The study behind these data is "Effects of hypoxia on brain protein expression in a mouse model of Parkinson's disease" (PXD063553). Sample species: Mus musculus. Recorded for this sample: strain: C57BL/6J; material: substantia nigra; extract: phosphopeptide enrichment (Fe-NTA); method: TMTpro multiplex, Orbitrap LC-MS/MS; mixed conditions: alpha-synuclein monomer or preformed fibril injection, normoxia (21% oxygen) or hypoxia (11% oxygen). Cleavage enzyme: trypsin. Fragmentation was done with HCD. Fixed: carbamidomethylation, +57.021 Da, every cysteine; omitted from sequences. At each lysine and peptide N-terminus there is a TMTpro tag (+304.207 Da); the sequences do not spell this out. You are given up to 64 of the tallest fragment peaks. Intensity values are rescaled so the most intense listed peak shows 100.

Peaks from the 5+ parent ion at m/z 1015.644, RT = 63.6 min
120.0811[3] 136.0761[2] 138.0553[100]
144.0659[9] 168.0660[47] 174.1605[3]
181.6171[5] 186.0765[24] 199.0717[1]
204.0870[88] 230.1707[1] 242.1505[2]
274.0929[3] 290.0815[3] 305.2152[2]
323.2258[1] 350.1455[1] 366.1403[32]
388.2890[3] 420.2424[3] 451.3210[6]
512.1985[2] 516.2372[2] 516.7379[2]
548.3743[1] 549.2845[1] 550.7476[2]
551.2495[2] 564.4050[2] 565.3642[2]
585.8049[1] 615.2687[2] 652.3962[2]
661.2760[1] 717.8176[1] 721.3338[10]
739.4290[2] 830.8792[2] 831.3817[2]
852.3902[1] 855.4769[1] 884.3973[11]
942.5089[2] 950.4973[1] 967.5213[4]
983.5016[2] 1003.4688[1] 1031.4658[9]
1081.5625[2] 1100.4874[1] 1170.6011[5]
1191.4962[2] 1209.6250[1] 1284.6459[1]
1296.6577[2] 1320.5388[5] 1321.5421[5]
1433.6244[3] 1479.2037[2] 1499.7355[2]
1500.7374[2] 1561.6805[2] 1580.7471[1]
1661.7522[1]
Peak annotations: none
ID: unknown